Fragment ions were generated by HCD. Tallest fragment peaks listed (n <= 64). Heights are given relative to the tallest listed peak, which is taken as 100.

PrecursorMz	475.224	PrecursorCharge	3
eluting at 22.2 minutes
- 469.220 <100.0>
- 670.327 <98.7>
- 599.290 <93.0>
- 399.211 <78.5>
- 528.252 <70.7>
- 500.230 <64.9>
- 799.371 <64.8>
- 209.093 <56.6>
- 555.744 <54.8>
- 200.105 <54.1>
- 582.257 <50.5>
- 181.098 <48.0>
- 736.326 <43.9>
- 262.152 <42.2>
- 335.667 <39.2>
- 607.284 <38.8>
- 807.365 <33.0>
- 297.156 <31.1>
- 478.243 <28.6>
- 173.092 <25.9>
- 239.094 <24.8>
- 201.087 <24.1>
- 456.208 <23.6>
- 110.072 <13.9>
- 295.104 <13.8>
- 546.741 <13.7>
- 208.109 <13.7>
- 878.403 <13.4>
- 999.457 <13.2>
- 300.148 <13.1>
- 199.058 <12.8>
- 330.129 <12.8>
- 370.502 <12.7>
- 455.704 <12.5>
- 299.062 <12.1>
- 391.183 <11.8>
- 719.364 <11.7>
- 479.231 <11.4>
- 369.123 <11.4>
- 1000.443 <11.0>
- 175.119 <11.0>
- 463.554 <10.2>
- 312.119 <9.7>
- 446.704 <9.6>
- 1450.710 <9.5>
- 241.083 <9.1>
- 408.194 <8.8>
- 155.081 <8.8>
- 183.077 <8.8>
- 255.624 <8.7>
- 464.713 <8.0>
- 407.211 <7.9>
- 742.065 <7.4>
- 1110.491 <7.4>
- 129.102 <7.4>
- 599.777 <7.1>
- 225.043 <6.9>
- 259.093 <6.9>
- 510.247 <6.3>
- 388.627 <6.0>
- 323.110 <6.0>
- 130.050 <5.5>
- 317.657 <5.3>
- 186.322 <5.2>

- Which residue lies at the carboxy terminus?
  That is arginine (R).

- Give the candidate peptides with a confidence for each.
  QPAQAEEAAEHSR
Confidence in the match: confident

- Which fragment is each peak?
  y1 = 175.119, y2 = 262.152, y3 = 399.211, y4 = 528.252, y5 = 599.290, y5 2+ = 300.148, y6 = 670.327, y6 2+ = 335.667, y7 = 799.371, y8 2+ = 464.713, y9 = 999.457, y9 2+ = 500.230, y11 2+ = 599.777, b3 = 297.156, y4-H2O = 510.247, y4-H2O 2+ = 255.624, y7-H2O 2+ = 391.183, y8-H2O 2+ = 455.704, y10-NH3 = 1110.491, y10-NH3 2+ = 555.744, b2-H2O = 208.109, b2-NH3 = 209.093, b5-H2O = 478.243, b6-H2O = 607.284, b7-H2O = 736.326, b8-H2O = 807.365, b9-H2O = 878.403, p-H2O 3+ = 469.220, int. AE-CO = 173.092, int. AE-H2O = 183.077, int. AE = 201.087, int. EE-H2O = 241.083, int. EE = 259.093, int. AEE-H2O = 312.119, int. AEE = 330.129, Imm-H = 110.072

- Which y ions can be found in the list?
  y1, y2, y3, y4, y5, y6, y7, y8, y9 and y11.